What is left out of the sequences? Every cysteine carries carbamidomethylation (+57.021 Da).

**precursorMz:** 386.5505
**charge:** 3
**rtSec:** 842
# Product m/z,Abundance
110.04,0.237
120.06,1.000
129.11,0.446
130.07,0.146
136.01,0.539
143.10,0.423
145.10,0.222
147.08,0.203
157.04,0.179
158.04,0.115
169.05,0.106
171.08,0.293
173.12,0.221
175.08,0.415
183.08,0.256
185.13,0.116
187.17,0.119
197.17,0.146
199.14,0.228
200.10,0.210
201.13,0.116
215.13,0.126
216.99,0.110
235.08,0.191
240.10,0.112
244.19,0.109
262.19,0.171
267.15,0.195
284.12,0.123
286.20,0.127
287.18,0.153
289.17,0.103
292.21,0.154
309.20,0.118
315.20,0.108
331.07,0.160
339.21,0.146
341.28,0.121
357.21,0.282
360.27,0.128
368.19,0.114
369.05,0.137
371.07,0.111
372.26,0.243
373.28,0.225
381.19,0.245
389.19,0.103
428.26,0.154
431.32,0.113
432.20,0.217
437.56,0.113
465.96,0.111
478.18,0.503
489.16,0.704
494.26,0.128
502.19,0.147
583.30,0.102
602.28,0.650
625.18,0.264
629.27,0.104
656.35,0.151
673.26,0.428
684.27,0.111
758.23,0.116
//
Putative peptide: RIASLDAANAR - 99%
Elemental formula: C47H84N18O16
Calculated mass: 1156.6313 Da
Share of listed intensity explained: 17%
Species: Homo sapiens
Neutral mass: 1156.630 Da
Residues whose order the peaks leave open: R1-I2, N9-A10
Fragment assignments:
ion	m/z
y1	175.08
y3	360.27
y4	431.32
y5	502.19
y6++	309.20
b2++	136.01
b3	341.28
b4	428.26
b6	656.35
a1	129.11

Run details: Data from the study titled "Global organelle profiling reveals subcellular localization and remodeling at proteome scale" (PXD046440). Species in the dataset: Homo sapiens and Human coronavirus OC43. Sample details: strain: HEK293; material: cells. The peptides come from proteins digested with trypsin. Mass spectrometer: Orbitrap Fusion Lumos. Fragmentation method: HCD. Expect fragment mass errors of up to 0.5 m/z.